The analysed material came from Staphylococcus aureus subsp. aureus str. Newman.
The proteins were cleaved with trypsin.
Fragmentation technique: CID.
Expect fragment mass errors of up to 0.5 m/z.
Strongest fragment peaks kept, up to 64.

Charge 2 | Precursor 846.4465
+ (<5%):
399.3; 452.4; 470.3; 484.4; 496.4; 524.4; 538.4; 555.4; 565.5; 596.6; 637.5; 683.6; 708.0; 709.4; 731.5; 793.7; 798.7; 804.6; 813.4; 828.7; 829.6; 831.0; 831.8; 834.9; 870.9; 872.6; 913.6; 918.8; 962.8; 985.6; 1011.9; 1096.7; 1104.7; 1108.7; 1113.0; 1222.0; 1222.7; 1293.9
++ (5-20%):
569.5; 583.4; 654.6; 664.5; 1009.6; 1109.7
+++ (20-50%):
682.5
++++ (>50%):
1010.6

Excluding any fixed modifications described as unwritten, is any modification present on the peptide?
Yes, it bears a heavy SILAC label on R16.

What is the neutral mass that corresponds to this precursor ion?
Multiplying (m/z − 1.00728) by 2 gives a neutral mass of 1690.878 Da.

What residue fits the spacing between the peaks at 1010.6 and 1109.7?
The gap is 99.1, which matches valine (V), residue mass 99.1.

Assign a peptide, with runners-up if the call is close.
LGEVALVPDDSPISNR[+10.0083]
P(correct): 0.99

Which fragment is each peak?
y9 1010.6
b7 682.5
y10 1109.7
b6 583.4
b10 1009.6
a7 654.6
b7-H2O 664.5
y11 1222.7
y12 1293.9
y7 798.7
b4 399.3

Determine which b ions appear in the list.
b4, b6, b7 and b10.